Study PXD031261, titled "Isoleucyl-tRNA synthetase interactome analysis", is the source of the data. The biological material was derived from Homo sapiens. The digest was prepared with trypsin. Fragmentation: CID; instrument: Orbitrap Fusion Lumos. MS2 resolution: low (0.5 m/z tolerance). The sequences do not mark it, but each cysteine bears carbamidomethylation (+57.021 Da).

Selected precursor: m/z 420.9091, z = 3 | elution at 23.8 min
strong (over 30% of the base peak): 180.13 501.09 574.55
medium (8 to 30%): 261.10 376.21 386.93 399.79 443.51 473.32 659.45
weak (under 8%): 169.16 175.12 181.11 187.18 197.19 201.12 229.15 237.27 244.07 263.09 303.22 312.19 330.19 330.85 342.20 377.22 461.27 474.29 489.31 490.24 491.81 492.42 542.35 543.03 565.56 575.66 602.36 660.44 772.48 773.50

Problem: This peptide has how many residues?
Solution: Length: 11 residues.

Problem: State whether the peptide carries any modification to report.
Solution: Yes - oxidation on M2.

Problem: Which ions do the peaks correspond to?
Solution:
y8(2+) 443.51
y9(2+) +D 501.09
y10(2+) +M[Oxidation] 574.55
b2 +IM[Oxidation] 261.10
b3 +D 376.21
y7(2+) or b7(2+) 386.93
y6 or b6 659.45
b3 13C 377.22

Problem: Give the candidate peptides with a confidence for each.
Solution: IM[Oxidation]DLIGIQTKI (0.90)